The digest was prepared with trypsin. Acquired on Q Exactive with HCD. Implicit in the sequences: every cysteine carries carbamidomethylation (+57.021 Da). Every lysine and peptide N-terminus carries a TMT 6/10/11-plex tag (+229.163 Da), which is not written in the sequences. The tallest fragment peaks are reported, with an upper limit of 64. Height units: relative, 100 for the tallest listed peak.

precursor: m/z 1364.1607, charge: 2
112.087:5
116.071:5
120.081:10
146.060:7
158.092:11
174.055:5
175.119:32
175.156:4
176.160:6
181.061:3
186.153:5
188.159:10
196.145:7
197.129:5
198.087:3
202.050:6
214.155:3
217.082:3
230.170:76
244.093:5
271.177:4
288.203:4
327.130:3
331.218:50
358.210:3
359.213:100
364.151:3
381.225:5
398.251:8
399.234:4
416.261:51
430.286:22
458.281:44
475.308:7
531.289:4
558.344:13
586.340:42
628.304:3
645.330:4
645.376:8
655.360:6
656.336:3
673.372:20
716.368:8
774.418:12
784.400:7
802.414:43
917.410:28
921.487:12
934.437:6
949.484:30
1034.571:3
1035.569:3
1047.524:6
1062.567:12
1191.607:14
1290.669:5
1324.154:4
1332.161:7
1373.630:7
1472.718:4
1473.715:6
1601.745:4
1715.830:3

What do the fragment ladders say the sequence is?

A neutral mass of 2726.307 Da follows from the precursor at m/z 1364.1607 with charge 2+.

We read the y series from the C-terminus, starting from water plus a proton (19.018):
y1 175.119: +156.101 = R
y2 288.203: +113.084 = L/I
y3 416.261: +128.058 = Q
y4 531.289: +115.028 = D
y5 645.330: +114.041 = N
y6 716.368: +71.038 = A
y? 934.437: +218.069 = a gap, perhaps A + M(+15.99), or M + S
y? 1047.524: +113.087 = L/I
Step from the last y ion to MH+: 1679.79 = an unassigned stretch

Starting from a proton (1.007), the b series reads from the N-terminus:
b1 359.213: +358.206 = E with the terminal +229.16
b2 458.281: +99.068 = V
b3 586.340: +128.059 = Q
b4 673.372: +87.032 = S
b5 802.414: +129.042 = E
b6 949.484: +147.070 = F
b7 1062.567: +113.083 = L/I
b8 1191.607: +129.040 = E
b9 1290.669: +99.062 = V

Across the two ladders, b 1290.669 to the complement of y 1047.524: 390.13 = an unassigned stretch

Partial sequence: EVQSEFLEV{390.13}L{218.069}ANDQLR. Any L could be I.

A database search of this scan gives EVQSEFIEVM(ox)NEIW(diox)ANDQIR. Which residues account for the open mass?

The gap of 390.13 is M(ox)NE, calculated 390.121.
The gap of 218.069 is W(diox), calculated 218.069.
Total: 2726.306 Da calculated, 2726.307 Da from the precursor.

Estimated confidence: probable
Peak identities: 112.087 immonium R-NH3, 120.081 immonium F, 158.092 y1-NH3, 175.119 y1, 217.082 SE internal, 230.170 intact tag, 244.093 NE internal, 271.177 y2-NH3, 288.203 y2, 331.218 a1, 359.213 b1, 364.151 SEF internal, 398.251 y3-H2O, 399.234 y3-NH3, 416.261 y3, 430.286 a2, 458.281 b2, 531.289 y4, 558.344 a3, 586.340 b3, 628.304 y5-NH3, 645.330 y5, 645.376 a4, 655.360 b4-H2O, 673.372 b4, 716.368 y6, 774.418 a5, 784.400 b5-H2O, 802.414 b5, 917.410 y7-NH3, 921.487 a6, 934.437 y7, 949.484 b6, 1034.571 a7, 1035.569 a7 M+1, 1047.524 y8, 1062.567 b7, 1191.607 b8, 1290.669 b9, 1332.161 precursor-CH4SO^2, 1472.718 y12-CH4SO, 1473.715 y12-CH4SO M+1, 1601.745 y13-CH4SO